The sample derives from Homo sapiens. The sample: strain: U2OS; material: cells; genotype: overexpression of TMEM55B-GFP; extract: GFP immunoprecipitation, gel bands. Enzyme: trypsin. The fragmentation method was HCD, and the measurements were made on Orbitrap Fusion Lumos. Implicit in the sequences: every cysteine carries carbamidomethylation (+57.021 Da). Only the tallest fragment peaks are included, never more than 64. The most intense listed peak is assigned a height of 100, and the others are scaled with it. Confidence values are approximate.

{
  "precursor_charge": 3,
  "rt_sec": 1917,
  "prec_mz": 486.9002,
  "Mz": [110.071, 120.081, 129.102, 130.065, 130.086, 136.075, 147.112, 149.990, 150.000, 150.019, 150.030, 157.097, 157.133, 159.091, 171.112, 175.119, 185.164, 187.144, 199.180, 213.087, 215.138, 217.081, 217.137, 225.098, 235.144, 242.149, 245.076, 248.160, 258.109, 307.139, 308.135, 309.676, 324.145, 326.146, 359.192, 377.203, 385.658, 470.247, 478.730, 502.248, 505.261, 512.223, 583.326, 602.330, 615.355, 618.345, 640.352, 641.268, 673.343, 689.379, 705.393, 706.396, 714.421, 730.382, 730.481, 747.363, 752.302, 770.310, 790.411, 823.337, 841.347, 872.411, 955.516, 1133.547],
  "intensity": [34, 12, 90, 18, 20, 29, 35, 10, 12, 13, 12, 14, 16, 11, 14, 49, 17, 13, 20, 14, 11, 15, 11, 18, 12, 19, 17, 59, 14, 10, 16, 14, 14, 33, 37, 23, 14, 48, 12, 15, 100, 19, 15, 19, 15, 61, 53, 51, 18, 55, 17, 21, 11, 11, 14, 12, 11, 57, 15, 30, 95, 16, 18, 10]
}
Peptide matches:
#1 TSHWEEAIQETK (0.99)
Error: +0.1 ppm; Bond coverage: 9 of 11; Protein match: N-acylneuraminate-9-phosphatase (NANP, Q8TBE9); Taxon: Homo sapiens; Measured neutral mass: 1457.679 Da
Matched peaks:
110.07  Imm-H
129.10  y1-H2O
130.09  y1-NH3
147.11  y1
159.09  Imm-W
225.10  internal SH
242.15  internal IQ
248.16  y2
258.11  internal QE
308.14  b3-H2O
309.68  y5^2
324.15  internal HW
326.15  b3
359.19  y3-H2O
377.20  y3
385.66  b6^2
505.26  y4
512.22  b4
618.35  y5
641.27  b5
689.38  y6
752.30  b6-H2O
770.31  b6
823.34  b7-H2O
841.35  b7
1133.55  y9